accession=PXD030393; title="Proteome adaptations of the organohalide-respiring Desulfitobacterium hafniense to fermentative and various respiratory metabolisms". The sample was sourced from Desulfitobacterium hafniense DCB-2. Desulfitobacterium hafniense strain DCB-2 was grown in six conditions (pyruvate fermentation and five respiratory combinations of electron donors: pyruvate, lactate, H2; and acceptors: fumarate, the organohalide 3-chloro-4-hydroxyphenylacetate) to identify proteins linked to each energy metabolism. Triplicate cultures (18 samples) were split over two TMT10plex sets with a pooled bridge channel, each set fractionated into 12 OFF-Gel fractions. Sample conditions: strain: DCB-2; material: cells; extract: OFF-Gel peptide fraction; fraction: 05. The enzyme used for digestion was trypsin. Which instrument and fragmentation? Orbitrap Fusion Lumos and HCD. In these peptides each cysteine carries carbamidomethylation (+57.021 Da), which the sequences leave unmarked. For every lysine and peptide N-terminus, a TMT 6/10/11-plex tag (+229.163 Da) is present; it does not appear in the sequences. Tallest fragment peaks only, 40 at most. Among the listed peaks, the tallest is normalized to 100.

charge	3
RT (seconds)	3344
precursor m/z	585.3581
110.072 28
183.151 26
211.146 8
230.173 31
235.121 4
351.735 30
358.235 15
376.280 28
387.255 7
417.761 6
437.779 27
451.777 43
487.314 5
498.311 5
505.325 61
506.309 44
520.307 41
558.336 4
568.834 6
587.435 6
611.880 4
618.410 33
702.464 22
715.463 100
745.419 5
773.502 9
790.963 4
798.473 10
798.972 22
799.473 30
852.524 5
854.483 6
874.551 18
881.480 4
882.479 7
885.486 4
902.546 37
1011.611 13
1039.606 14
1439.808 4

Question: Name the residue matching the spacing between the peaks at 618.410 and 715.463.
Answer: The spacing comes out at 97.053. That corresponds to proline (P), residue mass 97.053.

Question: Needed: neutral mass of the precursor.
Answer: 1753.052 Da; that is (m/z − 1.00728) times 3.

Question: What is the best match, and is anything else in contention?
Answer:
#1 KDAEHPIEK - high, 99%

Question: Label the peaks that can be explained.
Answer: 110.072 = immonium H; 183.151 = internal-PI-CO; 211.146 = internal-PI; 230.173 = cleaved tag; 235.121 = internal-HP; 351.735 = b2^2; 358.235 = y4^2; 376.280 = y1; 387.255 = b3^2; 417.761 = y5-H2O^2; 451.777 = b4^2; 487.314 = y2-H2O; 505.325 = y2; 520.307 = b5^2; 568.834 = b6^2; 587.435 = b1; 618.410 = y3; 702.464 = b2; 715.463 = y4; 773.502 = b3; 852.524 = y5; 874.551 = a4; 902.546 = b4; 1011.611 = a5; 1039.606 = b5